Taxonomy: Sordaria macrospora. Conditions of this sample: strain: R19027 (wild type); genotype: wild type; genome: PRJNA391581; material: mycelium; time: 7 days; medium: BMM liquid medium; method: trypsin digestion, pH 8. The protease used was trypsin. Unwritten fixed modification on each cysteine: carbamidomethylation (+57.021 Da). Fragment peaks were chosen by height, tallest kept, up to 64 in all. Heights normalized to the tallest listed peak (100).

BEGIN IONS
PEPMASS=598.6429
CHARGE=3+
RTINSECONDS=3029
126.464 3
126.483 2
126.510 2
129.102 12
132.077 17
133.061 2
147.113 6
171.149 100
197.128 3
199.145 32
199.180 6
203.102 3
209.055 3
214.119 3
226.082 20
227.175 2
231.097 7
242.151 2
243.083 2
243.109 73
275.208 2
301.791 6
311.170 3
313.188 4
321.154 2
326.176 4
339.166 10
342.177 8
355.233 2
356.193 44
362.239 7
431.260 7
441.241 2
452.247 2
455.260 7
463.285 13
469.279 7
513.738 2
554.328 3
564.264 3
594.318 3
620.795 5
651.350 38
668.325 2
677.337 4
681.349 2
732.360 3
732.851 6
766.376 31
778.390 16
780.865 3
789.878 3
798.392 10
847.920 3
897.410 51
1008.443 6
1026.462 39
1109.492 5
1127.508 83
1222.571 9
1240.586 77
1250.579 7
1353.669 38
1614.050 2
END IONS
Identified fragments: a2 at 171.149, y10 at 1127.508, y11 at 1240.586, int(NQ) at 243.109, y8 at 897.410, int(NQL) at 356.193, y9 at 1026.462, y6 at 651.350, y12 at 1353.669, b2 at 199.145, y7 at 766.376, y4 at 463.285, y1-18 at 129.102, y14^2+ at 798.392, y11-18 at 1222.571, int(VNQ) at 342.177, int(TE) at 231.097, y3 at 362.239, int(NQLL) at 469.279, int(VNQL) at 455.260, y1 at 147.113, y9-18 at 1008.443, int(LL-28) at 199.180, y13-17^2+ at 732.851, y10-18 at 1109.492, y11^2+ at 620.795, y12^2+ at 677.337, b3 at 313.188, y6^2+ at 326.176, int(VN) at 214.119, y10^2+ at 564.264, int(TE-28) at 203.102, y14-17^2+ at 789.878, y15^2+ at 847.920, y13-18^2+ at 732.360, b5 at 554.328, y5 at 594.318, y2 at 275.208, int(QL) at 242.151, y12-18^2+ at 668.325, int(LL) at 227.175, y9^2+ at 513.738, int(QLL) at 355.233, b4 at 441.241
Candidate: VVNQLLTEMDGMTSKK 0.99
Elemental formula: C75H132N20O26S2 | Calculated monoisotopic mass: 1792.9063 Da | Matched intensity: 87% | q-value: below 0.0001 | Source protein: CDC48 protein (SMACR_00109, A0A8S8ZNS3) | Stretches of unproven order: none